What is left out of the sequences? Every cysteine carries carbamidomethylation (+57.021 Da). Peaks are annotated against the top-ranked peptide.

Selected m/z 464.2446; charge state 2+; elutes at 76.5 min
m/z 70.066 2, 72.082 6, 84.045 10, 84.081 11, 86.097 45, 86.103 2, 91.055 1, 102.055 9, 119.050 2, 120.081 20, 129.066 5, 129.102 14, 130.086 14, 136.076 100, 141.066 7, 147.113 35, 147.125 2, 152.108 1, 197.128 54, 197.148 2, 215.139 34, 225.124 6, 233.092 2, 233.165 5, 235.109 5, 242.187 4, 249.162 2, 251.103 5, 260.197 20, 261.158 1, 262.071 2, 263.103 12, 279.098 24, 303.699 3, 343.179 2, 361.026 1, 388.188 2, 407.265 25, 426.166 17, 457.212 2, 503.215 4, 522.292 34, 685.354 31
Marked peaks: y1 +K = 147.113; y2 +L = 260.197; y3 +F = 407.265; y4 +D = 522.292; y5 +Y = 685.354; y5++ = 343.179; y1-H2O = 129.102; y1-NH3 = 130.086; y2-H2O = 242.187; b2-H2O = 225.124; b3-H2O = 388.188; b4-H2O = 503.215; a1 = 102.055; a2 = 215.139; internal-FL-CO = 233.165; internal-DF-CO = 235.109; internal-YD-CO = 251.103; internal-FL = 261.158; internal-DF = 263.103; internal-YD = 279.098; internal-YDF = 426.166; immonium E-H2O = 84.045; immonium K-NH3 = 84.081; immonium L/I = 86.097; immonium F = 120.081; immonium Y = 136.076
Proposed peptide: ELYDFLK
Est. probability: 0.99
Modified residues: none | Chemical formula: C45H66N8O13 | Precursor mass error: -0.3 ppm | Share of listed intensity explained: 84% | Bond coverage: 5 of 6 | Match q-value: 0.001 | Protein's organism: Streptococcus mutans | Precursor neutral mass: 926.475 Da | Order taken from the database: E1-L2

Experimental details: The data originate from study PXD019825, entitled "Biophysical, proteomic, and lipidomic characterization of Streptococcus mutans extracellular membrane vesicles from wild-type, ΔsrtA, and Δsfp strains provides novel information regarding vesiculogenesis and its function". Species: Streptococcus mutans serotype C. Sample details: material: cytoplasmic membrane; medium: Terleckyj defined medium; genotype: sfp deletion. The peptides come from proteins digested with trypsin. These spectra were measured on Q Exactive HF.